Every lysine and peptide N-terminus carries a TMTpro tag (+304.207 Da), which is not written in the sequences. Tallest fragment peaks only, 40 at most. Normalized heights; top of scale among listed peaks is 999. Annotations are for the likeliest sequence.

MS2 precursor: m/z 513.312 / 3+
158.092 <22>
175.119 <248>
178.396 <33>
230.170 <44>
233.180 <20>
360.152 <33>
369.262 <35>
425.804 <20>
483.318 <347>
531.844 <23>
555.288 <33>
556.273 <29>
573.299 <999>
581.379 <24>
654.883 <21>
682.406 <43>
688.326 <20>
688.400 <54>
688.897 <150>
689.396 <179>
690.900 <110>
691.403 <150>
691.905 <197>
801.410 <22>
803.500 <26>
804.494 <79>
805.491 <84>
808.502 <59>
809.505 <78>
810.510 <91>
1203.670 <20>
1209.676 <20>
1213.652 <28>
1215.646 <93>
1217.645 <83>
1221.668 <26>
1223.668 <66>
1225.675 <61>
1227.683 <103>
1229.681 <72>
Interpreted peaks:
175.119 → y1
573.299 → y5
688.326 → y6
801.410 → y7
369.262 → b1++
425.804 → b2++
483.318 → b3++
531.844 → b4++
581.379 → b5++
682.406 → b7++
158.092 → y1-NH3
360.152 → y3-NH3
555.288 → y5-H2O
556.273 → y5-NH3
Potential peptides: {"KLDPVSDR": 0.99}
Molecular formula: C55[13C]14H118N14[15N]4O20 | Theoretical neutral mass: 1536.9121 Da | Share of listed intensity explained: 49% | Protein: ATP synthase assembly factor FMC1, mitochondrial (FMC1, P40491)

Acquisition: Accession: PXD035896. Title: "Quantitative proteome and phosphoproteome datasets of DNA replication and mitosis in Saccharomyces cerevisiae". The biological material was derived from Saccharomyces cerevisiae. Cells harvested by centrifugation, rinsed with 20% TCA, digested, TMT-labelled and multiplexed; proteome and phosphopeptide-enriched fractions analysed on Orbitrap Fusion Lumos and Orbitrap Eclipse. Recorded for this sample: strain: W303; material: cells; genotype: wild type; medium: YEPD (yeast extract, peptone, glucose); method: TMT isobaric labelling. Protein cleavage by trypsin. Fragmented by HCD.